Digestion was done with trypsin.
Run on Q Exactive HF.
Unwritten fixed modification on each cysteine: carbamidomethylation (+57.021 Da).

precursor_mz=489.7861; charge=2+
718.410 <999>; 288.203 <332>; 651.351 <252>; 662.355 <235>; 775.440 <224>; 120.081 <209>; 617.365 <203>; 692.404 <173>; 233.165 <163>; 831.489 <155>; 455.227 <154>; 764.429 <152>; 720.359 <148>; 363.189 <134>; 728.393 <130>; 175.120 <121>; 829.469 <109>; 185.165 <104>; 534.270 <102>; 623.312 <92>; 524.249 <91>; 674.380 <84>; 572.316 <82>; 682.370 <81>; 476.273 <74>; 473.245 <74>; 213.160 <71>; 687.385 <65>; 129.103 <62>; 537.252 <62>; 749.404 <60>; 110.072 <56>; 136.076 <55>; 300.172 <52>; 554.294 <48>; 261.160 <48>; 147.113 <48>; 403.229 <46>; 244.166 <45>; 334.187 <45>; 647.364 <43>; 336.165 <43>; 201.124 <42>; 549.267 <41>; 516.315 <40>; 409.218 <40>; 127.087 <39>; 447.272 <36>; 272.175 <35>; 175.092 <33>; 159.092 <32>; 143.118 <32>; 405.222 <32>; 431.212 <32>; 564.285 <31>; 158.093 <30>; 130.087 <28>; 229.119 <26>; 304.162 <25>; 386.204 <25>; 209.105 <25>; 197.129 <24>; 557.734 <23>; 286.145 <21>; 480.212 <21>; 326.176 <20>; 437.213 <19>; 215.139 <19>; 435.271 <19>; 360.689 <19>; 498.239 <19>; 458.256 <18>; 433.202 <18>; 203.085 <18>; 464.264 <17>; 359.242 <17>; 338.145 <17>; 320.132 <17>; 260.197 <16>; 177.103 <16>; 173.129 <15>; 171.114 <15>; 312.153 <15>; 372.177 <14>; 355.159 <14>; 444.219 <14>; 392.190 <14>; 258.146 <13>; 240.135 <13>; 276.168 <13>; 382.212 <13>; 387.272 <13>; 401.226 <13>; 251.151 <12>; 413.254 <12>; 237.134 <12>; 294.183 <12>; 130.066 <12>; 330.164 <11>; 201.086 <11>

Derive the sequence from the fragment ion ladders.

The neutral mass is 977.558 Da for the 2+ precursor at m/z 489.7861.

y ladder (C-terminus first), start = water + proton (19.018):
y1 175.120: +156.102 = R
y2 288.203: +113.083 = L/I
y3 403.229: +115.026 = D
y4 516.315: +113.086 = L/I
y5 617.365: +101.050 = T
y6 718.410: +101.045 = T
y7 831.489: +113.079 = L/I
Mass difference, last y ion to MH+: 147.08 = F

It matches FLTTIDLR, which is 977.555 Da by calculation. Telling L from I takes more than these masses.

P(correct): 99%
Labelled peaks:
imm(F) 120.08
y1-17 158.09
y1 175.12
a2 233.17
b2 261.16
y2 288.20
internal TID-18 312.15
internal TID 330.16
y3-17 386.20
y3 403.23
internal TTID 431.21
y4 516.32
y5 617.37
y6 718.41
y7 831.49
Likely interfering peptide: AMLWLSEK (2+, m/z 489.26): y1 147.11, b2 203.09, y3 363.19, y4 476.27, y5 662.36, y6 775.44